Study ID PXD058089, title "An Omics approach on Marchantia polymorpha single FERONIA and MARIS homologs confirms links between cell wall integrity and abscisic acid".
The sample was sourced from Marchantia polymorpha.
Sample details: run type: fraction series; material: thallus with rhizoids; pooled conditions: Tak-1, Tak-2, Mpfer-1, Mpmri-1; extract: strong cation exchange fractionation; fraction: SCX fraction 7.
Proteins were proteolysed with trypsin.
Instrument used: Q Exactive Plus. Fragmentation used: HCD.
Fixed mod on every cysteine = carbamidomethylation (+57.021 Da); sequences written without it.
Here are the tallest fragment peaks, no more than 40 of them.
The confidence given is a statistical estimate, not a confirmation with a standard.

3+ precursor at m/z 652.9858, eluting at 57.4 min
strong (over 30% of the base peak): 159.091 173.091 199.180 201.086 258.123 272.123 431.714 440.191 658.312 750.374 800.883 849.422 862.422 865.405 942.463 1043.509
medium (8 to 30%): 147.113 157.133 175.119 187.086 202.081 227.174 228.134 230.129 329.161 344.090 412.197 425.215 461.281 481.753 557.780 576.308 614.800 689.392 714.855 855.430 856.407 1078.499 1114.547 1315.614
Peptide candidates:
  EAAWAISNATSGGTHDQIK, probability 0.99
Modifications: none | Chemical formula: C83H129N25O30 | Error: +0.9 ppm | Bonds covered: 11 of 18 | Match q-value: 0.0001 | Source protein: Importin subunit alpha (AXG93_154s1720, A0A176VIB3) | Position in protein: 388-406 | Species: Marchantia polymorpha | Precursor neutral mass: 1955.936 Da
Peak annotations:
147.113 y1
855.430 y8
942.463 y9
1043.509 y10
1114.547 y11
557.780 y11++
614.800 y12++
1315.614 y13
658.312 y13++
714.855 y14++
750.374 y15++
201.086 b2
272.123 b3
440.191 b4-H2O
173.091 a2
202.081 internal-SN
230.129 internal-AW-CO
258.123 internal-AW
329.161 internal-AAW
159.091 imm W